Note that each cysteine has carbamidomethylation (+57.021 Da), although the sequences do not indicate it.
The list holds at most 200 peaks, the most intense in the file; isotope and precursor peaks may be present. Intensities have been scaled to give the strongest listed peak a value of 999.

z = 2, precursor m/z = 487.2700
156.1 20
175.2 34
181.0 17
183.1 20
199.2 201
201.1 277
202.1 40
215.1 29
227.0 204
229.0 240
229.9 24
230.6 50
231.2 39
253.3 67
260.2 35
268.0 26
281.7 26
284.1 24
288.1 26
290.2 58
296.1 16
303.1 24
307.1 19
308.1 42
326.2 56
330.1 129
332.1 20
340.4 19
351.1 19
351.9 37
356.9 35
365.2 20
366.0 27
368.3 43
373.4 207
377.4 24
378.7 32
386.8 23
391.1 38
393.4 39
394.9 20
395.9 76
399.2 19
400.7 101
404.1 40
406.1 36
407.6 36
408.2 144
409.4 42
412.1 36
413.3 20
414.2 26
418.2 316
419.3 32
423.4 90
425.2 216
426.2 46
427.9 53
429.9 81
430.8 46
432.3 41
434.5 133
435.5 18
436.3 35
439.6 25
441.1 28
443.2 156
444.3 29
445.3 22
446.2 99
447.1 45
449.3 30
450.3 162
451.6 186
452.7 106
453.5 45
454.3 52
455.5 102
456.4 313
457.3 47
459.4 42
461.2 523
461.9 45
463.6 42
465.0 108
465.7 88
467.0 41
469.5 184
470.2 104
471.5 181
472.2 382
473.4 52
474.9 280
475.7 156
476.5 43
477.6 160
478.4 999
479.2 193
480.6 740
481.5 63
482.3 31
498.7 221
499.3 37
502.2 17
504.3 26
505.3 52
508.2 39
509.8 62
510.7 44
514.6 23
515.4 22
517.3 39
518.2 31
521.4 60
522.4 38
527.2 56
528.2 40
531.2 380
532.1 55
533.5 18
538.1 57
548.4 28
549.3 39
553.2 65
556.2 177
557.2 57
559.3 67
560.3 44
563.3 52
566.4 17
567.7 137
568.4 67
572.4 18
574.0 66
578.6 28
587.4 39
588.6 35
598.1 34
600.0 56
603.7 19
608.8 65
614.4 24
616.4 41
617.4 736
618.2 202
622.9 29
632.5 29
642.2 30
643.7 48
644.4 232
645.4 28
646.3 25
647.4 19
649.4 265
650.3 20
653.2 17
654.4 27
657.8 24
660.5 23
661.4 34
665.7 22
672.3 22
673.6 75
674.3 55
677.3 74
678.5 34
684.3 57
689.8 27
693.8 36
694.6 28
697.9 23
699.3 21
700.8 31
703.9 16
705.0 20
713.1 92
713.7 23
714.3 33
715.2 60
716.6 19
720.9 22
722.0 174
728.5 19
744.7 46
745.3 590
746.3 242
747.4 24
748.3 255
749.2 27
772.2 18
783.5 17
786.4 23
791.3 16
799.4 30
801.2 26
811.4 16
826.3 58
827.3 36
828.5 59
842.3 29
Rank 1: DITLLQDR 99%
Matched intensity: 27%
Order not shown by the fragments: none
Assigned peaks:
ion	m/z
a2+	201.1
b2+	229.0
y2+	290.2
b3+	330.1
y3+	418.2
y3+ isotope	419.3
b4-H2O+	425.2
b4-H2O+ isotope	426.2
y7++	429.9
b4+	443.2
b4+ isotope	444.3
p-H2O++	478.4
y4+	531.2
y4+ isotope	532.1
b5+	556.2
b5+ isotope	557.2
y5+	644.4
y5+ isotope	645.4
b6+	684.3
y6+	745.3
y6+ isotope	746.3
b7+	799.4

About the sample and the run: The sample was obtained from Eubacterium limosum. The sample: strain: ATCC 8486; genome: CP019962.1; material: cells; treatment: gamma-butyrobetaine as growth substrate; dose: 50 mM; medium: defined anaerobic low salt medium. Digestion: trypsin. Source instrument: Orbitrap Fusion. Fragments were measured at unit resolution, so match them within 0.5 m/z.